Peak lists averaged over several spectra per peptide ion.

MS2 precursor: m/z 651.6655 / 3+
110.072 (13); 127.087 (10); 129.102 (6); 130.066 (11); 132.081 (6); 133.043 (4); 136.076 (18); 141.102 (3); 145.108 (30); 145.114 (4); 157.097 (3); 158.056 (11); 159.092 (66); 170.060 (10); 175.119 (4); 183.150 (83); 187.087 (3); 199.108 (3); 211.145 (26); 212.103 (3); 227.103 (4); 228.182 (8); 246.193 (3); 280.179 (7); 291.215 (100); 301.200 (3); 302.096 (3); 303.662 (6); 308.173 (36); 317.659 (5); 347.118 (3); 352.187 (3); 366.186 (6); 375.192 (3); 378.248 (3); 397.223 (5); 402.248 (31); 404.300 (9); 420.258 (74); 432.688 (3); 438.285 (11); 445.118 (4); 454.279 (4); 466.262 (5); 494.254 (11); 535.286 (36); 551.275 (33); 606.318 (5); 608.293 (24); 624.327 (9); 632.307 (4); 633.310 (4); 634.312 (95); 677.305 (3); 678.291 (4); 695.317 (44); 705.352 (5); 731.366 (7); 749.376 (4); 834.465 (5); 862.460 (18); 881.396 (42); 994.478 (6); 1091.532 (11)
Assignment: [+144.1021]-YWGTPIPIWC[+57.0215]DEK[+144.1021] [99%]
Residues the ladder does not order: T4-P5
Marked peaks:
110.072 (13) <?>; 127.087 (10) <?>; 129.102 (6) <?>; 130.066 (11) <?>; 132.081 (6) <?>; 133.043 (4) <Imm-C(cam)>; 136.076 (18) <Imm-Y>; 141.102 (3) <?>; 145.108 (30) <cleaved tag>; 145.114 (4) <?>; 157.097 (3) <?>; 158.056 (11) <?>; 159.092 (66) <Imm-W>; 170.060 (10) <?>; 175.119 (4) <?>; 183.150 (83) <internal-PI-CO>; 187.087 (3) <?>; 199.108 (3) <internal-TP>; 211.145 (26) <internal-PI>; 212.103 (3) <?>; 227.103 (4) <?>; 228.182 (8) <?>; 246.193 (3) <?>; 280.179 (7) <a1>; 291.215 (100) <y1>; 301.200 (3) <?>; 302.096 (3) <?>; 303.662 (6) <?>; 308.173 (36) <b1>; 317.659 (5) <?>; 347.118 (3) <internal-WC[+57.0215]>; 352.187 (3) <?>; 366.186 (6) <?>; 375.192 (3) <?>; 378.248 (3) <?>; 397.223 (5) <internal-PIW>; 402.248 (31) <y2-H2O>; 404.300 (9) <?>; 420.258 (74) <y2>; 432.688 (3) <y5-NH3++>; 438.285 (11) <?>; 445.118 (4) <?>; 454.279 (4) <?>; 466.262 (5) <a2>; 494.254 (11) <b2>; 535.286 (36) <y3>; 551.275 (33) <b3>; 606.318 (5) <?>; 608.293 (24) <?>; 624.327 (9) <?>; 632.307 (4) <?>; 633.310 (4) <?>; 634.312 (95) <b4-H2O>; 677.305 (3) <y4-H2O>; 678.291 (4) <y4-NH3>; 695.317 (44) <y4>; 705.352 (5) <?>; 731.366 (7) <b5-H2O>; 749.376 (4) <b5>; 834.465 (5) <a6>; 862.460 (18) <b6>; 881.396 (42) <y5>; 994.478 (6) <y6>; 1091.532 (11) <y7>

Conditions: This one is from Plasmodium falciparum. The fragmentation method was HCD.